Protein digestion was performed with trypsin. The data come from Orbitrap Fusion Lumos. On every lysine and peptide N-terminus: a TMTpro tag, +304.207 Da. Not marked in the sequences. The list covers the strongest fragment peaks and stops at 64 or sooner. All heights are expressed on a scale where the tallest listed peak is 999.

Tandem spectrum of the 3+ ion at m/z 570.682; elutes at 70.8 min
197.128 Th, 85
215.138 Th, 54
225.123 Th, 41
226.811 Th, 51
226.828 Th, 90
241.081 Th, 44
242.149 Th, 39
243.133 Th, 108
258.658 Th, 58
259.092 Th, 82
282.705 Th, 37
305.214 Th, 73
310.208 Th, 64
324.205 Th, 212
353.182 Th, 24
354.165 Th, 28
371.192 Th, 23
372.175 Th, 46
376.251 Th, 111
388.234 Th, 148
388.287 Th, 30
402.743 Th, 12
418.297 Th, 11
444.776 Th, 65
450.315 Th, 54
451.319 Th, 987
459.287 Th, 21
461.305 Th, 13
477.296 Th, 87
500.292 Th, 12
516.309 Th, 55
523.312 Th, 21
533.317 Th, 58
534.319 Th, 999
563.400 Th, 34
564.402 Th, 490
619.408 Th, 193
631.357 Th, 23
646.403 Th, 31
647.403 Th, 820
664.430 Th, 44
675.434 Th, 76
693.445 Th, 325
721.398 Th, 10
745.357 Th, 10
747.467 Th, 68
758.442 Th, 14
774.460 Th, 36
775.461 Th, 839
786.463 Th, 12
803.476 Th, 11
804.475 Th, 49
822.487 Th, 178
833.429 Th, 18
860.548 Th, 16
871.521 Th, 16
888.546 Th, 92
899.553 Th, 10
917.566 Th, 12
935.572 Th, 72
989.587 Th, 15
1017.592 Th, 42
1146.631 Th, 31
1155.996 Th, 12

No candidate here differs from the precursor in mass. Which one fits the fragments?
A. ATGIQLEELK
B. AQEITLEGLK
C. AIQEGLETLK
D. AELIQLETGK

(A)

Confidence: 99%
Explained peaks: y1 = 451.319; y2 = 564.402; y2++ = 282.705; y3 = 693.445; y4 = 822.487; y5 = 935.572; b1 = 376.251; b2 = 477.296; b3 = 534.319; b4 = 647.403; b5 = 775.461; b6 = 888.546; b7 = 1017.592; b8 = 1146.631; y3-H2O = 675.434; y4-H2O = 804.475; y4-H2O++ = 402.743; y5-H2O = 917.566; y6-H2O++ = 523.312; b2-H2O = 459.287; b3-H2O = 516.309; b5-NH3 = 758.442; b6-NH3 = 871.521; a4 = 619.408; a5 = 747.467; a6 = 860.548; a7 = 989.587; int(LE-CO) = 215.138; int(LE-H2O) = 225.123; int(EE-H2O) = 241.081; int(IQ) = 242.149; int(LE) = 243.133; int(EE) = 259.092; int(QLE-H2O) = 353.182; int(LEE-H2O) = 354.165; int(QLE) = 371.192; int(LEE) = 372.175; tag ion = 305.214